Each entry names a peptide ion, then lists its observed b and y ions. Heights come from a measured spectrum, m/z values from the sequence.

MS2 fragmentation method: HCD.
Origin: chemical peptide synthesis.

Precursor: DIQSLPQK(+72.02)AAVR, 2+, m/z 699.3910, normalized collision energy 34
-----
175.1190 | 16 "y1"
229.1183 | 9 "b2"
274.1874 | 2 "y2"
345.2245 | 2 "y3"
357.1768 | 9 "b3"
416.2616 | 4 "y4"
421.2481 | 9 "y7(2+)"
444.2089 | 7 "b4"
616.3777 | 3 "y5"
744.4363 | 3 "y6"
841.4890 | 100 "y7"
954.5731 | 9 "y8"
1041.6051 | 23 "y9"
1169.6637 | 4 "y10"
-----

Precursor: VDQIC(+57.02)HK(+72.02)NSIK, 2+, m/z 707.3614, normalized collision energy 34
-----
147.1128 | 54 "y1"
215.1026 | 31 "b2"
260.1969 | 14 "y2"
343.1612 | 100 "b3"
347.2289 | 24 "y3"
461.2718 | 35 "y4"
661.3879 | 54 "y5"
798.4468 | 43 "y6"
-----

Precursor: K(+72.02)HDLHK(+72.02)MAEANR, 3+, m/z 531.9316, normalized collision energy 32
-----
145.0846 | 1 "y2(2+)"
175.1190 | 42 "y1"
180.6031 | 1 "y3(2+)"
289.1619 | 67 "y2"
338.1823 | 71 "b2"
346.1632 | 1 "y6(2+)"
352.1797 | 14 "b5(2+)"
360.1990 | 23 "y3"
446.2213 | 18 "y7(2+)"
452.2378 | 88 "b6(2+)"
453.2092 | 28 "b3"
489.2416 | 27 "y4"
514.7507 | 15 "y8(2+)"
517.7581 | 19 "b7(2+)"
553.2766 | 21 "b8(2+)"
560.2787 | 100 "y5"
566.2933 | 29 "b4"
571.2928 | 9 "y9(2+)"
617.7979 | 4 "b9(2+)"
628.8062 | 26 "y10(2+)"
653.3164 | 4 "b10(2+)"
691.3192 | 88 "y6"
697.3357 | 37 "y11(2+)"
703.3522 | 38 "b5"
891.4353 | 40 "y7"
903.4683 | 6 "b6"
1028.4941 | 3 "y8"
1034.5088 | 1 "b7"
1105.5459 | 1 "b8"
1141.5782 | 1 "y9"
1256.6052 | 1 "y10"
1305.6256 | 1 "b10"
-----

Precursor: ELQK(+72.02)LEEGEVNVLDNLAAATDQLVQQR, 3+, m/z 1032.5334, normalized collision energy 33
-----
175.1190 | 100 "y1"
243.1339 | 31 "b2"
303.1775 | 24 "y2"
431.2361 | 56 "y3"
530.3045 | 23 "y4"
571.3086 | 19 "b4"
771.4471 | 24 "y6"
813.4352 | 18 "b6"
886.4741 | 20 "y7"
987.5218 | 43 "y8"
999.4993 | 23 "b8"
1058.5588 | 42 "y9"
1105.5630 | 71 "b20(2+)"
1129.5961 | 61 "y10"
1200.6332 | 56 "y11"
-----